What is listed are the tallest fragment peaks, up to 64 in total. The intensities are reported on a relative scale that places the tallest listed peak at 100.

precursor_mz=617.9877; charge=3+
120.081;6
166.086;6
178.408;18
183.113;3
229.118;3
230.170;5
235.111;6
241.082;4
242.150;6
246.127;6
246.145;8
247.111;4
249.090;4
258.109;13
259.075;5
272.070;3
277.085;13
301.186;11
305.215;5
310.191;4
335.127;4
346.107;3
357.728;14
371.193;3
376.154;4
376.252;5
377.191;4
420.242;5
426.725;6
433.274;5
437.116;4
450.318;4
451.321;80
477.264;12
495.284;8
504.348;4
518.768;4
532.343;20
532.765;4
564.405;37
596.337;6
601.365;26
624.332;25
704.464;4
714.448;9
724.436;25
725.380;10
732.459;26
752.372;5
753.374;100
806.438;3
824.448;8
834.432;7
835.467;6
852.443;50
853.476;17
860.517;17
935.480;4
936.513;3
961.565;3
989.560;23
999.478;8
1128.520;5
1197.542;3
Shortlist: {"(tmtpro)-DGFEVM(ox)EC(cam)IK(tmtpro)": 0.99}
Calculated monoisotopic mass: 1850.9404 Da
Bond coverage: 9 of 9
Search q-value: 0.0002
Taxon: Homo sapiens
Observed mass: 1850.941 Da
Fragment assignments: {"120.081": "Imm-F", "229.118": "int EV", "247.111": "int VM(ox)", "249.090": "int M(ox)E-CO", "259.075": "int M(ox)E-H2O", "277.085": "int M(ox)E", "305.215": "intact tag", "376.154": "int EVM(ox)", "420.242": "b1", "437.116": "int M(ox)EC(cam)", "451.321": "y1", "477.264": "b2", "564.405": "y2", "596.337": "a3", "624.332": "b3", "724.436": "y3", "725.380": "a4", "753.374": "b4", "824.448": "a5", "834.432": "b5-H2O", "835.467": "y4-H2O", "852.443": "b5", "853.476": "y4", "935.480": "b6-CH4SO", "936.513": "y5-CH4SO", "999.478": "b6", "1128.520": "b7"}

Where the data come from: This one is from Homo sapiens. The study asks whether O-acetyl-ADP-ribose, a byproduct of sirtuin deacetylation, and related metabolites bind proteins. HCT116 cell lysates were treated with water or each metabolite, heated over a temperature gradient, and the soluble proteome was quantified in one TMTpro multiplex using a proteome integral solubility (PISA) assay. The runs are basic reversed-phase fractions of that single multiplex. Sample details: strain: HCT116; material: cell lysate; extract: soluble fraction after 48-58 °C heat gradient; multiplexed treatments: water control, O-acetyl-ADP-ribose, ADP-ribose, nicotinamide, NAD, AMP (1 mM each). Enzyme: trypsin. The peptide ions were fragmented by HCD; the mass spectrometer was Orbitrap Fusion Lumos.